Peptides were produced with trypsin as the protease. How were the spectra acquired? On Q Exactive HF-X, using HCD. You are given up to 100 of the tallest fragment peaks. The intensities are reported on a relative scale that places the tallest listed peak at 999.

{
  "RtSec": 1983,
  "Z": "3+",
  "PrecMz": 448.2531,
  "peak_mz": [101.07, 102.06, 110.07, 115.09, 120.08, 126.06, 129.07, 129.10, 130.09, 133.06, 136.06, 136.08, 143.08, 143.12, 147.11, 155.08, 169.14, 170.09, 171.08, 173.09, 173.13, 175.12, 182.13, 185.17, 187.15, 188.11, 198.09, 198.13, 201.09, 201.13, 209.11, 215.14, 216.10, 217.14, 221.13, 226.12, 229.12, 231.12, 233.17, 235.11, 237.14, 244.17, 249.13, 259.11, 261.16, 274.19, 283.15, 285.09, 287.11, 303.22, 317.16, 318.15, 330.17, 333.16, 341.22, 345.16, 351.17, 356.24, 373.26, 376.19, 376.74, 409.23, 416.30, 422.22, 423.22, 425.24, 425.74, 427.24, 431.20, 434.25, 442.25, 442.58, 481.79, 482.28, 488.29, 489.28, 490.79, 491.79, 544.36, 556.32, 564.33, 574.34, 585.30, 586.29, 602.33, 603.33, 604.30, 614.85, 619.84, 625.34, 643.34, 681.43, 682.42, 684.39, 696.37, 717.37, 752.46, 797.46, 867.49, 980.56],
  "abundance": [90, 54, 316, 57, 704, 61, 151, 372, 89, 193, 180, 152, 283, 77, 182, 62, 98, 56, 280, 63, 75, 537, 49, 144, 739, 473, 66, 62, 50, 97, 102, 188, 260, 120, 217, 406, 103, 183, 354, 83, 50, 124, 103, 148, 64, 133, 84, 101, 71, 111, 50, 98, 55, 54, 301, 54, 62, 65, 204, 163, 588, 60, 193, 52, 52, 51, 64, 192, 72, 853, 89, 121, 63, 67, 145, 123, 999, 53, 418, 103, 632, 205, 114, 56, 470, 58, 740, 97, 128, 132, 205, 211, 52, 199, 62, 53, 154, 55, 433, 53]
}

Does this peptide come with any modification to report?
No modifications to list.

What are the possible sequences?
NTFIDAHQIKR [very strong]

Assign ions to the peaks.
490.79 [y8^2] | 434.25 [y7^2] | 120.08 [F immonium] | 564.33 [y9^2] | 376.74 [y6^2] | 175.12 [y1] | 188.11 [a2] | 867.49 [y7] | 544.36 [y4] | 233.17 [int FI-28] | 110.07 [H immonium] | 341.22 [y5^2] | 216.10 [b2] | 221.13 [int TF-28] | 681.43 [y5] | 416.30 [y3] | 231.12 [int TF-18] | 376.19 [int FID] | 752.46 [y6] | 442.58 [p-17^3] | 303.22 [y2] | 249.13 [int TF] | 229.12 [int ID] | 209.11 [int AH] | 201.13 [int ID-28] | 614.85 [y10^2] | 101.07 [Q immonium] | 442.25 [p-18^3] | 482.28 [y8-17^2] | 198.09 [b2-18] | 261.16 [int FI] | 425.74 [y7-17^2] | 481.79 [y8-18^2] | 425.24 [y7-18^2]
Probable co-eluting peptide: KQVEASVNDVVR (3+, m/z 448.59): 274.19 [y2] | 373.26 [y3] | 488.29 [y4] | 556.32 [b5] | 602.33 [y5]